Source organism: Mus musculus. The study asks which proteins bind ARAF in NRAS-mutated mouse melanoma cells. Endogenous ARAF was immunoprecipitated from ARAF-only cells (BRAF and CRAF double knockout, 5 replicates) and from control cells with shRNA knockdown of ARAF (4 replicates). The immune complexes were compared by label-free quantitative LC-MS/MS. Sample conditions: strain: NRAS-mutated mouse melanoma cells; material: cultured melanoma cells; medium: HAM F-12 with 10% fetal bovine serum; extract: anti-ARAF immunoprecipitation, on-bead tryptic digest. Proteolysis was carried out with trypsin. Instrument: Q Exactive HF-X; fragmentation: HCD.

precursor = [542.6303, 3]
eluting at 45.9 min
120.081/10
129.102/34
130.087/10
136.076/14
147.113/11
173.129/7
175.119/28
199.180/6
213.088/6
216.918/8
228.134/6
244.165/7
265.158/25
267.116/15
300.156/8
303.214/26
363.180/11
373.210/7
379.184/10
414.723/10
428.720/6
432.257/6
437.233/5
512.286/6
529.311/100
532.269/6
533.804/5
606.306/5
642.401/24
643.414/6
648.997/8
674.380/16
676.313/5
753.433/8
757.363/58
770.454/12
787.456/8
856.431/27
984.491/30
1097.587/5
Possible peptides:
* LDRWADVQLPEKR, 0.99
Chemical formula: C72H116N22O21; Theoretical neutral mass: 1624.8685 Da; Precursor mass error: +0.3 ppm; Backbone bonds with an ion: 7 of 12; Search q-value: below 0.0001; Protein match: Putative helicase MOV-10 (Mov10, P23249); Protein positions: 79-91; Organism: Mus musculus; Order taken from the database: L1-D6
Ion assignments:
| m/z | ion |
|---|---|
| 529.311 | y_4 |
| 757.363 | b_6 |
| 984.491 | b_8 |
| 175.119 | y_1 |
| 856.431 | b_7 |
| 303.214 | y_2 |
| 265.158 | y_4(2+) |
| 770.454 | y_6 |
| 379.184 | b_6(2+) |
| 753.433 | y_6-17 |
| 228.134 | VQ internal |
| 432.257 | y_3 |
| 512.286 | y_4-17 |
| 428.720 | b_7(2+) |